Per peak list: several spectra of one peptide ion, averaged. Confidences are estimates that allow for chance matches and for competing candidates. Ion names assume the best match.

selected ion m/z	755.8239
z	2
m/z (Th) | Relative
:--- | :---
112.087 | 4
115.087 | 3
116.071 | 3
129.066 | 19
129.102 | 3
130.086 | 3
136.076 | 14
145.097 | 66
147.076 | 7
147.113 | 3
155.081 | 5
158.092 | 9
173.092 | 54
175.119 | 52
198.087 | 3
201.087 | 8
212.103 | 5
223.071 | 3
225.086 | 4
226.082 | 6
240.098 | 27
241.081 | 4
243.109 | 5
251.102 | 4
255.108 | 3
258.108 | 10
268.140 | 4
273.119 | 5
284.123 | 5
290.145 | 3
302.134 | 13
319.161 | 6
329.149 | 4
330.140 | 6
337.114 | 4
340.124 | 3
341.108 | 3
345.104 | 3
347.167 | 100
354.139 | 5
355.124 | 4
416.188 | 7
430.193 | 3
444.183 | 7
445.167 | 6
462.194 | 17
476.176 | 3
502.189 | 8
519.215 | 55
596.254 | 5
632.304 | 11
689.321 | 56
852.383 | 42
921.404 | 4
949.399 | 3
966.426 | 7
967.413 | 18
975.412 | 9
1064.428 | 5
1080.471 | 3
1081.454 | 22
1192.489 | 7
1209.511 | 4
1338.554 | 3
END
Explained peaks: 175.12 [y1 +R]; 290.15 [y2 +D]; 347.17 [y3 +G]; 462.19 [y4 +N(deam)]; 519.22 [y5 +G]; 632.30 [y6 +I]; 689.32 [y7 +G]; 852.38 [y8 +Y]; 967.41 [y9 +N(deam)]; 1081.45 [y10 +N]; 1209.51 [y11 +Q]; 1338.55 [y12 +E]; 173.09 [b2 +TA]; 302.13 [b3 +E]; 430.19 [b4 +Q]; 158.09 [y1-NH3]; 273.12 [y2-NH3]; 330.14 [y3-NH3]; 444.18 [y4-H2O]; 445.17 [y4-NH3]; 502.19 [y5-NH3]; 949.40 [y9-H2O]; 1064.43 [y10-NH3]; 1192.49 [y11-NH3]; 596.25 [y11-H2O(2+)]; 155.08 [b2-H2O]; 284.12 [b3-H2O]; 975.41 [b9-NH3]; 145.10 [a2]; 201.09 [internal-AE]; 240.10 [internal-EQ-H2O]; 243.11 [internal-QN]; 258.11 [internal-EQ]; 329.15 [internal-AEQ]; 345.10 [internal-GN(deam)GD]; 112.09 [imm. R-NH3]; 136.08 [imm. Y]
Best candidate: TAEQNN(deam)YGIGN(deam)GDR
P(correct): 85%
Close rivals: TAEQN(deam)NYGIGN(deam)GDR 10%
Modifications: deamidation on N6 and deamidation on N11
Elemental formula: C60H91N19O27
Theoretical neutral mass: 1509.6332 Da

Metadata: The sample is from Escherichia coli. The method of fragmentation was HCD.